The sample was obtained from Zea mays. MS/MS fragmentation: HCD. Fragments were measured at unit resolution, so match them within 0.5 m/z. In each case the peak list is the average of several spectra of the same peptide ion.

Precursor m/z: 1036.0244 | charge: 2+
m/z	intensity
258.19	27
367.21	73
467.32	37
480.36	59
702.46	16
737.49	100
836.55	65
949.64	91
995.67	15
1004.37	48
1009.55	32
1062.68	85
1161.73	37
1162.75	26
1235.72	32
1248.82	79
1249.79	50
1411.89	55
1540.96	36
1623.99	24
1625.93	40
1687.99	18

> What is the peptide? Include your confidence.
{"GPGTAM[Oxidation]EYSVILVEQLYGK": 0.99}

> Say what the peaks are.
y6+	737.49
y8+	949.64
y9+	1062.68
y11+	1248.82
y3+	367.21
y7+	836.55
y4+	480.36
y12+	1411.89
y11+ M+1	1249.79
y10+	1161.73
y13+	1540.96
b12+	1235.72
b10+	1009.55
y10+ M+1	1162.75
y14+	1687.99